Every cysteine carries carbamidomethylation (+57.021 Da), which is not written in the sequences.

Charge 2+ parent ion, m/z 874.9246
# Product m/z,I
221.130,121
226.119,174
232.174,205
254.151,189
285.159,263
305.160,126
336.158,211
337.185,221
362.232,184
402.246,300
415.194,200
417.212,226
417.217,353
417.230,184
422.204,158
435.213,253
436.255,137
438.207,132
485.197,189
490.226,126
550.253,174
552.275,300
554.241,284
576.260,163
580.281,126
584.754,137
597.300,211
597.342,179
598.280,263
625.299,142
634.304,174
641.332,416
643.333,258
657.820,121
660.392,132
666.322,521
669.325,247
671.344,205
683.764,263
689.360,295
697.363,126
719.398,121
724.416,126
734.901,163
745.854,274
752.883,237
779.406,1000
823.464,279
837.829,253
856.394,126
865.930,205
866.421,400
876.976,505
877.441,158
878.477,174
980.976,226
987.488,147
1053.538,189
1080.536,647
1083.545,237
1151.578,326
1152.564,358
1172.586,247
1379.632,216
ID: TFSVYASDVINFTER - 0.99
Monoisotopic mass: 1747.8417 Da | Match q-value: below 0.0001 | Order taken from the database: T1-S3, S7-D8, F12-R15
Peak assignments:
y6 779.406
y9 1080.536
y5 666.322
a6 641.332
precursor-NH3(2+) 866.421
y10 1151.578
y4 552.275
b6 669.325
b10 1083.545
b4-H2O 417.212
b3 336.158
precursor-H2O(2+) 865.930
y7 878.477
b5-H2O 580.281
a2 221.130
y11(2+) 657.820

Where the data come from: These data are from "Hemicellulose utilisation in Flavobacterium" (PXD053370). Organism: Flavobacterium sp. F52. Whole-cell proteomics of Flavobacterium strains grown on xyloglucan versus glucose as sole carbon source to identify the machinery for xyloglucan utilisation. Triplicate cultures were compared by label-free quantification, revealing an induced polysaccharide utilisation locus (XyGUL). Recorded for this sample: strain: DSM2064 (UW101); material: whole cells; medium: minimal A medium with xyloglucan. The protease used was trypsin. The instrument used was Orbitrap Fusion.